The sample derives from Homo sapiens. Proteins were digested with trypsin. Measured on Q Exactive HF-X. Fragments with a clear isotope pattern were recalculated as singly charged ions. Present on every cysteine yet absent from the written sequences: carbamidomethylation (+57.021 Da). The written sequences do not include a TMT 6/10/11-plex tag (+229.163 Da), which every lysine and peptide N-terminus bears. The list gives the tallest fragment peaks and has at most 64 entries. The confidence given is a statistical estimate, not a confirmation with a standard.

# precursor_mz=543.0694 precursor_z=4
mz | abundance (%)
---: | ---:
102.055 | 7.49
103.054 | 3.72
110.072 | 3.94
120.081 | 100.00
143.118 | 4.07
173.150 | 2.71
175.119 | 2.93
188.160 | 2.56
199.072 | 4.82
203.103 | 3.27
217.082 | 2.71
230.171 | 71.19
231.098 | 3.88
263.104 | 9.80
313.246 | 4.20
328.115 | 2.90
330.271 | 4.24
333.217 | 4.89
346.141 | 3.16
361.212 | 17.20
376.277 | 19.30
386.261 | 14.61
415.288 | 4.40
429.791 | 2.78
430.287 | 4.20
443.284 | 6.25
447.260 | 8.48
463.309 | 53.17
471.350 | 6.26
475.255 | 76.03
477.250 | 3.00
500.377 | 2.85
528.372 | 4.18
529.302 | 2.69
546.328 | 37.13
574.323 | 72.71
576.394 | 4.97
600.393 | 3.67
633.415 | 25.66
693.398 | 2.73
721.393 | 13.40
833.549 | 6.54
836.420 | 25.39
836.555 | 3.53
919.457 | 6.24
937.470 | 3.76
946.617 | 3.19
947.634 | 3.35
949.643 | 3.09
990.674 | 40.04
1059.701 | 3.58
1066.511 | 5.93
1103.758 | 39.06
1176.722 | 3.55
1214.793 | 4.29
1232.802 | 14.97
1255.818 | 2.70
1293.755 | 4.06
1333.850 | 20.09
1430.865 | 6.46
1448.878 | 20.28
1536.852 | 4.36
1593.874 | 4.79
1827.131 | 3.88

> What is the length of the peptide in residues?
Number of residues: 13.

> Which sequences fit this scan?
MNVFDTELKGLSK
Match probability: 99%

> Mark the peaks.
102.055 imm E, 120.081 imm F, 199.072 int DT-H2O, 203.103 int TE-CO, 217.082 int DT, 230.171 whole tag, 231.098 int TE, 263.104 int FD, 333.217 a1, 361.212 b1, 376.277 y1, 415.288 int KG, 447.260 a2, 463.309 y2, 471.350 int LK, 475.255 b2, 528.372 int LKG, 546.328 a3, 574.323 b3, 576.394 y3, 600.393 int ELK, 633.415 y4, 693.398 a4, 721.393 b4, 836.420 b5, 919.457 b6-H2O, 937.470 b6, 990.674 y5, 1066.511 b7, 1103.758 y6, 1214.793 y7-H2O, 1232.802 y7, 1333.850 y8, 1430.865 y9-H2O, 1448.878 y9, 1536.852 b9, 1593.874 b10

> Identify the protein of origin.
Sarcoplasmic/endoplasmic reticulum calcium ATPase 2 (ATP2A2, P16615), residues 452 to 464.

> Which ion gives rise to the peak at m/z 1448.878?
The peak at m/z 1448.878 is y9: the last 9 residues (DTELKGLSK), charge 1+.

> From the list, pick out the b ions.
b1, b2, b3, b4, b5, b6, b7, b9 and b10.